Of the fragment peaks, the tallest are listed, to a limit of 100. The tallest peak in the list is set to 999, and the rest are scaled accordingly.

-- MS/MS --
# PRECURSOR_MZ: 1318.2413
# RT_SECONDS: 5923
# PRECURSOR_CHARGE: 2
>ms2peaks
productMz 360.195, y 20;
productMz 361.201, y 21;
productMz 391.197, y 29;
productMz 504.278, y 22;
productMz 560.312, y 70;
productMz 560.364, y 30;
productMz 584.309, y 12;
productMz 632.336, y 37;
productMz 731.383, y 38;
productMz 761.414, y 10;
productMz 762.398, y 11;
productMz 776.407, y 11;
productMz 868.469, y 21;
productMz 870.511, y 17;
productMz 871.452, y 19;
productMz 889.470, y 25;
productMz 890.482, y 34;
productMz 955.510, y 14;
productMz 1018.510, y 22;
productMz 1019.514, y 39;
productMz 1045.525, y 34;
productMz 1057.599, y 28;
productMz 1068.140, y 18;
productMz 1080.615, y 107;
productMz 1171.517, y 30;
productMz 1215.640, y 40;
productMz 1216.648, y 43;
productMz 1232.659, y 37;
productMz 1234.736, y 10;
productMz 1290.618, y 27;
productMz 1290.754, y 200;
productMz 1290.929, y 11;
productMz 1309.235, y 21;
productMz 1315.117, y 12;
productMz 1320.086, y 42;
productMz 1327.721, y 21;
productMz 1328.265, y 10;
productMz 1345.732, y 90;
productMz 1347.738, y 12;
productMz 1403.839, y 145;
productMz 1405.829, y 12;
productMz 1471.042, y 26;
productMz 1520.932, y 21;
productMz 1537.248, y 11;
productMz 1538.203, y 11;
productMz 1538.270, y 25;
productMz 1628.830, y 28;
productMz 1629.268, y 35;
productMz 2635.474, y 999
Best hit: TAFAIQSGLETIIPIPNPLVSIGQR
Assignment confidence: fairly high, 90%
Monoisotopic mass: 2634.4745 Da
Precursor error: -2.4 ppm
Explained intensity: 76%
Backbone bonds with an ion: 11 of 24
Precursor neutral mass: 2634.468 Da
Residues the ladder does not order: T1-A4, S7-G8, T11-I12, P14-I15, P16-V20, S21-I22, G23-R25
Peak labels: 360.195 -> y3; 391.197 -> b4; 504.278 -> b5; 560.312 -> y5; 632.336 -> b6; 776.407 -> b8; 871.452 -> b9-H2O; 889.470 -> b9; 1018.510 -> b10; 1057.599 -> y20-H2O++; 1080.615 -> y10; 1215.640 -> b12-NH3; 1216.648 -> b12-NH3 isotope; 1232.659 -> b12; 1290.754 -> y12; 1309.235 -> precursor-H2O++; 1327.721 -> b13-H2O; 1345.732 -> b13; 1403.839 -> y13; 2635.474 -> precursor

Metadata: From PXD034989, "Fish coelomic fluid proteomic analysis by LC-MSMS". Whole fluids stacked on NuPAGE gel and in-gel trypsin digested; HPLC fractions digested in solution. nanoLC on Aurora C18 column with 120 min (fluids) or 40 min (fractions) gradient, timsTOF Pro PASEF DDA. The peptides result from digestion with trypsin. The spectra were recorded on timsTOF Pro.